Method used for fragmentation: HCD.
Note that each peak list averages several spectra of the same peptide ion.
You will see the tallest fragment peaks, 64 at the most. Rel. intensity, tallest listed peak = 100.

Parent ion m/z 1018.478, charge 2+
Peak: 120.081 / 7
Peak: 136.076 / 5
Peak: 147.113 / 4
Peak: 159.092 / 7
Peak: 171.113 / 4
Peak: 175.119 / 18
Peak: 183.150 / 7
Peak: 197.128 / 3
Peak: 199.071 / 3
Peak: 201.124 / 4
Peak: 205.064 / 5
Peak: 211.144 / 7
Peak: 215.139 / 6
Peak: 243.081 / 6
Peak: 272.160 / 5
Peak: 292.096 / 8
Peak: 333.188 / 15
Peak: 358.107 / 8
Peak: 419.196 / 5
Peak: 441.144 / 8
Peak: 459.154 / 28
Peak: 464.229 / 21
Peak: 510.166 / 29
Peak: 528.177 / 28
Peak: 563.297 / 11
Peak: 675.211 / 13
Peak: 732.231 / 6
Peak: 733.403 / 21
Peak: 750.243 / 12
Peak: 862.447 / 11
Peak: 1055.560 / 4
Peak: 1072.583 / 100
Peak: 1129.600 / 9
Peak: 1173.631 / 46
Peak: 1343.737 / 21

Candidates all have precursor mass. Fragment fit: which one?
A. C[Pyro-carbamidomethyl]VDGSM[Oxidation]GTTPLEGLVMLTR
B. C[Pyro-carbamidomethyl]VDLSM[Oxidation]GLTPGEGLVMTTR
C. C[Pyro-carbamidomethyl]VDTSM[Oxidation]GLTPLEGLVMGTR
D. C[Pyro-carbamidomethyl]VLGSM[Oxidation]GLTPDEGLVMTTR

Candidate C. Looking at matched b and y ions, we get 3 for A, 3 for B, 13 for C and 2 for D.

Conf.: high
What each peak is:
175.119 y1
333.188 y3
464.229 y4
563.297 y5
733.403 y7
862.447 y8
1072.583 y10
1173.631 y11
1343.737 y13
243.081 b2
358.107 b3
459.154 b4
750.243 b7
1055.560 y10-NH3
441.144 b4-H2O
528.177 b5-H2O
675.211 b6-H2O
732.231 b7-H2O
171.113 internal GL
183.150 internal PL-CO
197.128 internal LT-H2O
205.064 internal M[Oxidation]G
211.144 internal PL
215.139 internal LT
272.160 internal GLT
292.096 internal SM[Oxidation]G
419.196 internal M[Oxidation]GLT